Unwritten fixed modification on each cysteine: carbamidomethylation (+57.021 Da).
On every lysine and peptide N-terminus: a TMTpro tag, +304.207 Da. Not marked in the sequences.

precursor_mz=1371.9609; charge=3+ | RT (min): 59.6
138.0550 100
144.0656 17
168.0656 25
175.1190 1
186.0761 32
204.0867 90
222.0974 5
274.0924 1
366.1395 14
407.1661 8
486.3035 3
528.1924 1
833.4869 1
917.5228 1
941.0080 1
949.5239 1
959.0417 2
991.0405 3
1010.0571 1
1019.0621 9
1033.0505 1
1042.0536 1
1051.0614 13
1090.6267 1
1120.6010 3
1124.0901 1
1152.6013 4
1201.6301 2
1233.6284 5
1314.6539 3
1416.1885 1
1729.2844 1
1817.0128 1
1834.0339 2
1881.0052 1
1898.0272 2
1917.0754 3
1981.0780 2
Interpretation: M(ox)IEN(HexNAc7Hex4Fuc1)GSLSFLPTLR
Probability: 0.90
PTMs: oxidation on M1 and an N-glycan of composition HexNAc7Hex4Fuc1 on N4; Monoisotopic mass: 4112.8552 Da; Precursor error: +1.4 ppm; Intensity explained: 85%; Protein: Biglycan (BGN, P21810); Residues: 267-280
Fragment assignments:
175.1190	y1
486.3035	y4
833.4869	y7
1090.6267	y10
138.0550	HexNAc fragment
144.0656	HexNAc fragment
168.0656	HexNAc-2H2O
186.0761	HexNAc-H2O
204.0867	HexNAc
366.1395	HexHexNAc
528.1924	Hex2HexNAc
949.5239	Y0 2+
1051.0614	Y1 2+
1124.0901	Y1+Fuc 2+
1233.6284	Y3 2+
1314.6539	Y4 2+
1898.0272	Y0

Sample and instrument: Organism of origin: Homo sapiens. Digestion protease: trypsin. Instrument: Orbitrap Ascend (fragmentation by HCD).